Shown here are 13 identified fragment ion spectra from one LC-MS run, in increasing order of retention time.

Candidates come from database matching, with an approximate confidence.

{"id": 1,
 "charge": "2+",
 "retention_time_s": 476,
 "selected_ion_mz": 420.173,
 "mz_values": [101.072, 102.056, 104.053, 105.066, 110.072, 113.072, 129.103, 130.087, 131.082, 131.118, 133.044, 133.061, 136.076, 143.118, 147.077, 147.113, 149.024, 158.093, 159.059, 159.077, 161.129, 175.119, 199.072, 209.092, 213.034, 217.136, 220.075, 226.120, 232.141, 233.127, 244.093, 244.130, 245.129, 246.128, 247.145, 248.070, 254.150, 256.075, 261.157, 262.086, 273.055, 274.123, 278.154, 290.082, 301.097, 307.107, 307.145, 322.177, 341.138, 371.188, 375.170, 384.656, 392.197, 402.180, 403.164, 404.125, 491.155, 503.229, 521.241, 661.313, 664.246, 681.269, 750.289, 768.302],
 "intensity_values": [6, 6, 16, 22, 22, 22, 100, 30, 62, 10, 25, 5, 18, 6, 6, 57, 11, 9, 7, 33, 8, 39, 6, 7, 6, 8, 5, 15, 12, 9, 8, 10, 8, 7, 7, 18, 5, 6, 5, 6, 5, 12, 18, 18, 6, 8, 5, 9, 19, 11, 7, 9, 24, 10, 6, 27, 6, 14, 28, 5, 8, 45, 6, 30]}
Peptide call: ASC[Carbamidomethyl]ENMK
Reliability: almost certain
Fragment assignments:
  102.06 imm(E)
  104.05 imm(M)
  129.10 y1-H2O
  130.09 y1-NH3
  131.08 a2
  133.04 imm(C(cam))
  147.11 y1
  159.08 b2
  220.08 internal SC[Carbamidomethyl]-CO
  244.09 internal EN
  248.07 internal SC[Carbamidomethyl]
  262.09 internal C[Carbamidomethyl]E-CO
  278.15 y2
  290.08 internal C[Carbamidomethyl]E
  301.10 b3-H2O
  341.14 y5 2+
  375.17 y3-NH3
  384.66 y6 2+
  392.20 y3
  404.13 internal C[Carbamidomethyl]EN
  491.16 internal SC[Carbamidomethyl]EN
  503.23 y4-H2O
  521.24 y4
  664.25 y5-NH3
  681.27 y5
  750.29 y6-H2O
  768.30 y6

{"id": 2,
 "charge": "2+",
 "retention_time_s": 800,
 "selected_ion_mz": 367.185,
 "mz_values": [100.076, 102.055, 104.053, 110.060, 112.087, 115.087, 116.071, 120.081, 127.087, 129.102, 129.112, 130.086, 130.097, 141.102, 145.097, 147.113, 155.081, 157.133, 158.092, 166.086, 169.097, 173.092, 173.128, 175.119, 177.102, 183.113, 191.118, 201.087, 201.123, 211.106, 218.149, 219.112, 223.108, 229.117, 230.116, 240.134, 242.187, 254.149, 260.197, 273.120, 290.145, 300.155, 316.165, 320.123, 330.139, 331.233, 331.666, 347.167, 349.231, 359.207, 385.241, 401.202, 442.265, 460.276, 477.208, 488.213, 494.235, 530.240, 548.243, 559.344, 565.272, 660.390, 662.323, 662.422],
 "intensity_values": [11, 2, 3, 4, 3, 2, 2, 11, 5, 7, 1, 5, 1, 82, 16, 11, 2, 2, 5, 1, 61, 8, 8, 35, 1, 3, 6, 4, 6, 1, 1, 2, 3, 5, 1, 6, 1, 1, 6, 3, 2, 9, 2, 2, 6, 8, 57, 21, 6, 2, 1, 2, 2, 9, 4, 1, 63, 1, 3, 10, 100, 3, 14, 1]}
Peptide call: APAFGDR
Reliability: almost certain
Fragment assignments:
  112.09 imm(R-NH3)
  120.08 imm(F)
  129.11 imm(R)
  141.10 a2
  158.09 y1-NH3
  169.10 b2
  175.12 y1
  191.12 internal AF-CO
  219.11 internal AF
  240.13 b3
  273.12 y2-NH3
  290.15 y2
  316.17 internal PAF
  320.12 internal FGD
  330.14 y3-NH3
  331.67 y6 2+
  347.17 y3
  477.21 y4-NH3
  488.21 internal PAFGD
  494.24 y4
  548.24 y5-NH3
  565.27 y5
  662.32 y6

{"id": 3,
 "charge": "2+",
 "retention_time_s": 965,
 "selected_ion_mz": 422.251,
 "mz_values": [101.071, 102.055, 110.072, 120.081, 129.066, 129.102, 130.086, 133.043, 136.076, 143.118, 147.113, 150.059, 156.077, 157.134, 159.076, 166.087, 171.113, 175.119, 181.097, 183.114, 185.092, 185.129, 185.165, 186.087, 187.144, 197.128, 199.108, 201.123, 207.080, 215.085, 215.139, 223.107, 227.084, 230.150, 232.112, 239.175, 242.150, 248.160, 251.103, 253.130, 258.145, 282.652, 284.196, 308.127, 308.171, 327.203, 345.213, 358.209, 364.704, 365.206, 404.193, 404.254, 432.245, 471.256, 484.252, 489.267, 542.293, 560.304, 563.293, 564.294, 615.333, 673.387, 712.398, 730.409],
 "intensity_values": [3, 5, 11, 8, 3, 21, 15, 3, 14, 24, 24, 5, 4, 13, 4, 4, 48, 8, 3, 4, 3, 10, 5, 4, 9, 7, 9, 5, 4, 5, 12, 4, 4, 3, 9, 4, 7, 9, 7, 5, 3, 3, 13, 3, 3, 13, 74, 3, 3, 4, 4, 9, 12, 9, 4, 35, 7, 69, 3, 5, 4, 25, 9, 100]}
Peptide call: IGLAGSPTK
Reliability: almost certain
Fragment assignments:
  101.07 internal AG-CO
  129.07 internal AG
  129.10 y1-H2O
  130.09 y1-NH3
  143.12 a2
  147.11 y1
  157.13 internal LA-CO
  171.11 b2
  181.10 internal PT-H2O
  185.09 internal SP
  185.13 internal LA
  199.11 internal PT
  230.15 y2-H2O
  242.15 internal GLA
  248.16 y2
  284.20 b3
  327.20 y3-H2O
  345.21 y3
  432.25 y4
  471.26 y5-H2O
  489.27 y5
  542.29 y6-H2O
  560.30 y6
  673.39 y7
  712.40 y8-H2O
  730.41 y8

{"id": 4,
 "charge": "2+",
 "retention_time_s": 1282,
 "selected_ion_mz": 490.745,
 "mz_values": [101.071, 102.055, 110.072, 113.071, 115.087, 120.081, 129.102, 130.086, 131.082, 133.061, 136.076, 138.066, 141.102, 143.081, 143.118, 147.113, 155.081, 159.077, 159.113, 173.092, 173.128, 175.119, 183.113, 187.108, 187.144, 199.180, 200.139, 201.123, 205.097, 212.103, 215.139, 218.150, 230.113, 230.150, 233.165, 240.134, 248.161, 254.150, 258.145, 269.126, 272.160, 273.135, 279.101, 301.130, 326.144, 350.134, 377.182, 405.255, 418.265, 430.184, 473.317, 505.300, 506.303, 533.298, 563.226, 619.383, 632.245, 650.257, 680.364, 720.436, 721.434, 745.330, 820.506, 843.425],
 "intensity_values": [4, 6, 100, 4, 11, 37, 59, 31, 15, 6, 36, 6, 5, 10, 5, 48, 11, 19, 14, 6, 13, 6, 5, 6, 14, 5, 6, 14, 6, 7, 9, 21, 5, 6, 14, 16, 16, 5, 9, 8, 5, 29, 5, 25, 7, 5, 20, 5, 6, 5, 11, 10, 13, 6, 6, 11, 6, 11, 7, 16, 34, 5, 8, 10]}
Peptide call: HYFDSLAK
Reliability: almost certain
Fragment assignments:
  110.07 imm(H)
  120.08 imm(F)
  129.10 y1-H2O
  130.09 y1-NH3
  136.08 imm(Y)
  147.11 y1
  200.14 y2-H2O
  201.12 y2-NH3
  218.15 y2
  254.15 internal SLA-H2O
  258.15 y5-H2O 2+
  272.16 internal SLA
  273.14 a2
  301.13 b2
  350.13 internal FDS
  418.27 y4
  430.18 b3-H2O
  533.30 y5
  563.23 b4
  632.25 b5-H2O
  650.26 b5
  680.36 y6
  745.33 b6-H2O
  843.43 y7

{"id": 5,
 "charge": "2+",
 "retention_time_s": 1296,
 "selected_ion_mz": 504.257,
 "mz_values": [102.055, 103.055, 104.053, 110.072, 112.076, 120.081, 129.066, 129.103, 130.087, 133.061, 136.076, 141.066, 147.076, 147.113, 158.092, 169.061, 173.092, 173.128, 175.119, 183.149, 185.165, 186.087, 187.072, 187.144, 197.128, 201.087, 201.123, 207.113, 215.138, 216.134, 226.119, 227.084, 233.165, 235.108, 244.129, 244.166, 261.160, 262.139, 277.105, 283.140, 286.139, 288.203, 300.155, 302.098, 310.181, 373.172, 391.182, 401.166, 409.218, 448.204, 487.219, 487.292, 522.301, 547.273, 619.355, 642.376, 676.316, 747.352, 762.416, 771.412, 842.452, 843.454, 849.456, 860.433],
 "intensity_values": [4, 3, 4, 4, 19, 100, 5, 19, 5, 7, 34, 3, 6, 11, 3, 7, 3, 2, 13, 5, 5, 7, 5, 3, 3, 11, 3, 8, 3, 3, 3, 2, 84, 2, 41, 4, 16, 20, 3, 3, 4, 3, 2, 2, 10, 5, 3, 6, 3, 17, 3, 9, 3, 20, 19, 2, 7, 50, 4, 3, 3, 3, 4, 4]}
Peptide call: FIAEVGEDK
Reliability: almost certain
Fragment assignments:
  102.06 imm(E)
  120.08 imm(F)
  129.10 y1-H2O
  130.09 y1-NH3
  147.11 y1
  169.06 internal GE-H2O
  173.09 internal AE-CO
  187.07 internal GE
  201.09 internal AE
  233.17 a2
  244.13 y2-H2O
  261.16 b2
  262.14 y2
  286.14 internal EVG
  300.16 internal AEV
  302.10 internal GED
  373.17 y3-H2O
  391.18 y3
  401.17 internal VGED
  448.20 y4
  547.27 y5
  676.32 y6
  747.35 y7
  860.43 y8

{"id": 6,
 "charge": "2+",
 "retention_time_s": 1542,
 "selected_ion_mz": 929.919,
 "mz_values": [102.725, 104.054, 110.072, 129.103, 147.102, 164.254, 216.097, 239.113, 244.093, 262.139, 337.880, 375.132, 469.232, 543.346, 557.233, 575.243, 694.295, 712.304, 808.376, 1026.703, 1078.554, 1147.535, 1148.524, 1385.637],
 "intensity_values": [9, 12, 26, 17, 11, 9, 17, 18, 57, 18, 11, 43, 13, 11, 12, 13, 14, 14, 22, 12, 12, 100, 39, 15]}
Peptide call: NEMVTHPLEEAC[Carbamidomethyl]SVDK
Reliability: highly likely
Fragment assignments:
  104.05 imm(M)
  110.07 imm(H)
  129.10 y1-H2O
  216.10 a2
  239.11 internal TH
  244.09 b2
  262.14 y2
  375.13 b3
  557.23 b5-H2O
  575.24 b5
  694.30 b6-H2O
  712.30 b6
  808.38 y14 2+
  1147.54 y10
  1385.64 y12

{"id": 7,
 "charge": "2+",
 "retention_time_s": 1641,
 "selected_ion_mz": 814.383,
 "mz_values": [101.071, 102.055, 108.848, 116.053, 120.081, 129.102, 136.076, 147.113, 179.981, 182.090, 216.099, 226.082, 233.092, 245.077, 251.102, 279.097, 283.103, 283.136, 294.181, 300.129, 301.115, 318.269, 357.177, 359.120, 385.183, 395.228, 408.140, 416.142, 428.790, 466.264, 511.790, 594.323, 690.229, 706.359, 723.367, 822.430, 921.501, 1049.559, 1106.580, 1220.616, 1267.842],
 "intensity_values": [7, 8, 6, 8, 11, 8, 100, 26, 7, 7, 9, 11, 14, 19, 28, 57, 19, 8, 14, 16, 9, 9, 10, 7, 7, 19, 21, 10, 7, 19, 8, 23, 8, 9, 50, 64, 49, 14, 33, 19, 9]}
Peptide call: YDENGQVVEQATFK
Reliability: almost certain
Fragment assignments:
  101.07 imm(Q)
  102.06 imm(E)
  120.08 imm(F)
  129.10 y1-H2O
  136.08 imm(Y)
  147.11 y1
  245.08 internal DE
  251.10 a2
  279.10 b2
  283.10 internal ENG-H2O
  294.18 y2
  300.13 internal NGQ
  301.12 internal ENG
  357.18 internal VEQ
  359.12 internal DEN
  395.23 y3
  408.14 b3
  416.14 internal DENG
  466.26 y4
  594.32 y5
  690.23 b6-NH3
  723.37 y6
  822.43 y7
  921.50 y8
  1049.56 y9
  1106.58 y10
  1220.62 y11

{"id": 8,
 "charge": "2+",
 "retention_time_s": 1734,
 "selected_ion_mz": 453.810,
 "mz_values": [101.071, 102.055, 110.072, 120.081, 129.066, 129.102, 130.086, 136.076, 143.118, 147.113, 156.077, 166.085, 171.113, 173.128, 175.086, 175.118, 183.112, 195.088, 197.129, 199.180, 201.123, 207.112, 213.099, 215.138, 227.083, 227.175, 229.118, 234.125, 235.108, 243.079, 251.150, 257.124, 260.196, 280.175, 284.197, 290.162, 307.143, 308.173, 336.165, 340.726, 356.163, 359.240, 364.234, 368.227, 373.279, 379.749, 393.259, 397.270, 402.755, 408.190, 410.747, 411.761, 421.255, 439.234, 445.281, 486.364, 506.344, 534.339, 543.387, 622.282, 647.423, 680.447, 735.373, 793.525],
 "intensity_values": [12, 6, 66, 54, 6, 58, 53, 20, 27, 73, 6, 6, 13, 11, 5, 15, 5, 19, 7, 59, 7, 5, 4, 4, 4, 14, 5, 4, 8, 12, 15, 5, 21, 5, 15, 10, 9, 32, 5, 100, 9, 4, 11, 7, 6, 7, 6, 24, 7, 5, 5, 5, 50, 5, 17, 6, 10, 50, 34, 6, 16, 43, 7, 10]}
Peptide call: ILHGILLK
Reliability: almost certain
Fragment assignments:
  110.07 imm(H)
  129.10 y1-H2O
  130.09 y1-NH3
  143.12 internal GI-CO
  147.11 y1
  171.11 internal GI
  195.09 internal HG
  199.18 a2
  227.18 b2
  251.15 internal LH
  260.20 y2
  284.20 internal GIL
  308.17 internal LHG
  340.73 y6 2+
  364.23 b3
  373.28 y3
  393.26 a4
  397.27 y7 2+
  421.26 b4
  486.36 y4
  506.34 a5
  534.34 b5
  543.39 y5
  647.42 b6
  680.45 y6
  793.53 y7

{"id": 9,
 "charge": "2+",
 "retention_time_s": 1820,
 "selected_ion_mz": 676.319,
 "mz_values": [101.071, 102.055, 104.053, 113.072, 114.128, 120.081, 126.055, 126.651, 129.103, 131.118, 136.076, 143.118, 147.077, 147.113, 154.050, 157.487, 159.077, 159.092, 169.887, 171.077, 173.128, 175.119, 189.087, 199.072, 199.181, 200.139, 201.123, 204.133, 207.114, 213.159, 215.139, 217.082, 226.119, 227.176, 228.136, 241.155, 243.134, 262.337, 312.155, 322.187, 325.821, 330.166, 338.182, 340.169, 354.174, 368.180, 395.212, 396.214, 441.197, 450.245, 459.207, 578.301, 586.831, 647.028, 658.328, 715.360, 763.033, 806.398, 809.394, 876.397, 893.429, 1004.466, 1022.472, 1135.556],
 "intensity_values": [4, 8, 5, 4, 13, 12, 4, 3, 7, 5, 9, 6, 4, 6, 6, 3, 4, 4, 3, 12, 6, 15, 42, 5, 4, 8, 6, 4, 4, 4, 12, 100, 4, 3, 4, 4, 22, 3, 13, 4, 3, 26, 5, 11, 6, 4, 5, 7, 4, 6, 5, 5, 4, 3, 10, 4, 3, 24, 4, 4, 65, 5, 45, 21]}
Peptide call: SEIESMPQQFR
Reliability: almost certain
Fragment assignments:
  101.07 imm(Q)
  102.06 imm(E)
  104.05 imm(M)
  120.08 imm(F)
  175.12 y1
  189.09 a2
  199.07 b2-H2O
  215.14 internal EI-CO
  217.08 b2
  226.12 internal PQ
  243.13 internal EI
  312.16 b3-H2O
  322.19 y2
  330.17 b3
  338.18 y5 2+
  354.17 internal PQQ
  441.20 b4-H2O
  450.25 y3
  459.21 b4
  578.30 y4
  658.33 y5-NH3
  806.40 y6
  876.40 y7-NH3
  893.43 y7
  1004.47 y8-H2O
  1022.47 y8
  1135.56 y9

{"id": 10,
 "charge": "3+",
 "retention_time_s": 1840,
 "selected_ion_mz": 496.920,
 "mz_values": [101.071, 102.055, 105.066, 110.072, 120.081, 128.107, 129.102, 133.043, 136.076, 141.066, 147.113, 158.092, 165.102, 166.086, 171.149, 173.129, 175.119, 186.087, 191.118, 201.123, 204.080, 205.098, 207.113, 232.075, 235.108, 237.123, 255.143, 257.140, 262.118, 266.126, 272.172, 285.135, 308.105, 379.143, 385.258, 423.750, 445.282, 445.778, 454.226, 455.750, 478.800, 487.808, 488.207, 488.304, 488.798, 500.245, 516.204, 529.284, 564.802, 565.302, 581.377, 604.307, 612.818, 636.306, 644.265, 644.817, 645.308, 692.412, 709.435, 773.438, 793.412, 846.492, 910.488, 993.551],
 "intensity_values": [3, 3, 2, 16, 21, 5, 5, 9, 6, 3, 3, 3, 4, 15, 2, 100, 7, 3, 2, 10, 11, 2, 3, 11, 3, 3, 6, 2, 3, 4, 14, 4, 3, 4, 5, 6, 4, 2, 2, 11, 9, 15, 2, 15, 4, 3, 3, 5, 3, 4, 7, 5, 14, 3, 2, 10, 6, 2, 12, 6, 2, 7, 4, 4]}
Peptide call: SIC[Carbamidomethyl]AFHQM[Oxidation]ILPR
Reliability: almost certain
Fragment assignments:
  101.07 imm(Q)
  110.07 imm(H)
  120.08 imm(F)
  133.04 imm(C(cam))
  158.09 y1-NH3
  173.13 a2
  175.12 y1
  201.12 b2
  204.08 internal C[Carbamidomethyl]A-CO
  232.08 internal C[Carbamidomethyl]A
  255.14 y2-NH3
  257.14 internal FH-CO
  266.13 internal HQ
  272.17 y2
  285.14 internal FH
  379.14 internal C[Carbamidomethyl]AF
  385.26 y3
  423.75 y7-CH4SO 2+
  455.75 y7 2+
  516.20 internal C[Carbamidomethyl]AFH
  529.28 y8 2+
  564.80 y9 2+
  565.30 y9 2+ iso1
  581.38 y5-CH4SO
  612.82 y10-CH4SO 2+
  636.31 y10-NH3 2+
  644.82 y10 2+
  709.44 y6-CH4SO
  773.44 y6
  846.49 y7-CH4SO
  910.49 y7

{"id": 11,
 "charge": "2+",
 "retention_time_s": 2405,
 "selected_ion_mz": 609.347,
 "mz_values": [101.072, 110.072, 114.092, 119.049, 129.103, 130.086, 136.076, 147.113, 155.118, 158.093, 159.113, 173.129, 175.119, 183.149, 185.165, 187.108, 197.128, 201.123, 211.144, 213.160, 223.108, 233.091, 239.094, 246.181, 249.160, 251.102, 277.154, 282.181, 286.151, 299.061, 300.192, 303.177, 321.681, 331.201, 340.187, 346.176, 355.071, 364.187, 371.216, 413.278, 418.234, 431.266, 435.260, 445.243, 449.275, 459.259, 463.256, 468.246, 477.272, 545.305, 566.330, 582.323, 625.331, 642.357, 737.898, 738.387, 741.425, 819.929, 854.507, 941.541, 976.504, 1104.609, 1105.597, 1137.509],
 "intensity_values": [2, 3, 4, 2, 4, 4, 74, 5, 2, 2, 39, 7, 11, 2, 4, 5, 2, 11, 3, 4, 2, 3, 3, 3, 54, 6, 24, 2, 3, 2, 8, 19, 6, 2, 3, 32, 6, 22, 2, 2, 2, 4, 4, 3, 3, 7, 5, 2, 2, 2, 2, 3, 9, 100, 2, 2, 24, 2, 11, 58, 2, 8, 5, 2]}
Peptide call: IYSLVPLEQR
Reliability: almost certain
Fragment assignments:
  101.07 imm(Q)
  136.08 imm(Y)
  158.09 y1-NH3
  173.13 internal SL-CO
  175.12 y1
  183.15 internal PL-CO
  185.17 internal LV-CO
  197.13 internal VP
  201.12 internal SL
  211.14 internal PL
  213.16 internal LV
  223.11 internal YS-CO
  233.09 internal YS-H2O
  249.16 a2
  251.10 internal YS
  277.15 b2
  282.18 internal SLV-H2O
  286.15 y2-NH3
  300.19 internal SLV
  303.18 y2
  321.68 y5 2+
  340.19 internal PLE
  346.18 b3-H2O
  364.19 b3
  371.22 y6 2+
  449.28 a4
  459.26 b4-H2O
  463.26 internal YSLV
  468.25 internal PLEQ
  477.27 b4
  545.31 y4
  625.33 y5-NH3
  642.36 y5
  741.43 y6
  854.51 y7
  941.54 y8
  1104.61 y9

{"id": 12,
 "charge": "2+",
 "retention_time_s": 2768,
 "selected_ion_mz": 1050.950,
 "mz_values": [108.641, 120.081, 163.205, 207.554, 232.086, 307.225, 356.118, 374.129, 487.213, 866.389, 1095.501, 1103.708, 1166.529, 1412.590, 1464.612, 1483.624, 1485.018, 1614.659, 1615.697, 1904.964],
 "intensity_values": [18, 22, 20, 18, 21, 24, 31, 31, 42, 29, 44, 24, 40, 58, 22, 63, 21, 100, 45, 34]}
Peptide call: DGSNIMADMATQC[Carbamidomethyl]FAGNAAR
Reliability: highly likely
Fragment assignments:
  120.08 imm(F)
  356.12 b4-H2O
  374.13 b4
  487.21 b5
  866.39 y8
  1095.50 y10
  1166.53 y11
  1412.59 y13
  1483.62 y14
  1614.66 y15

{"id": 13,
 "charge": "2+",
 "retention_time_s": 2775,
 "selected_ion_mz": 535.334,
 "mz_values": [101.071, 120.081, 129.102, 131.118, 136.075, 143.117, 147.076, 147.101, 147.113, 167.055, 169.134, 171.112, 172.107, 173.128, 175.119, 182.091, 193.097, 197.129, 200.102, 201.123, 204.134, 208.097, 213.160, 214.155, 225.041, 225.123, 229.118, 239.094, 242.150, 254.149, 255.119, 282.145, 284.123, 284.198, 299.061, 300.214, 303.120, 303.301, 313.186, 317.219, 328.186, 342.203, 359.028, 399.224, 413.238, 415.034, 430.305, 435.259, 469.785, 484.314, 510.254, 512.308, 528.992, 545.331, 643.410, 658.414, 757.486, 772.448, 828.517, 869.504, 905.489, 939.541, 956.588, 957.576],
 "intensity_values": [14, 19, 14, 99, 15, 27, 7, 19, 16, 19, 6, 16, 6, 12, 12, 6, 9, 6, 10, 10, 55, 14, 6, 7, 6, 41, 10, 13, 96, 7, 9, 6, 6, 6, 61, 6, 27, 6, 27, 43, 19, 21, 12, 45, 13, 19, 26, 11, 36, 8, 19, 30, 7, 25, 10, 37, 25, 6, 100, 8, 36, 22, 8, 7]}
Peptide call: IQAVLDILGK
Reliability: almost certain
Fragment assignments:
  101.07 imm(Q)
  129.10 y1-H2O
  143.12 internal AV-CO
  147.11 y1
  171.11 internal AV
  172.11 internal QA-CO
  200.10 internal QA
  201.12 internal LD-CO
  204.13 y2
  213.16 internal VL
  214.16 a2
  225.12 b2-NH3
  229.12 internal LD
  242.15 b2
  284.20 internal AVL
  313.19 b3
  317.22 y3
  328.19 internal VLD
  342.20 internal LDI
  399.22 internal AVLD
  430.31 y4
  469.79 y9-H2O 2+
  545.33 y5
  658.41 y6
  757.49 y7
  828.52 y8
  939.54 y9-NH3
  956.59 y9

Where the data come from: The protease here was trypsin. Peptides were fragmented with HCD and the spectra were recorded on Q Exactive HF.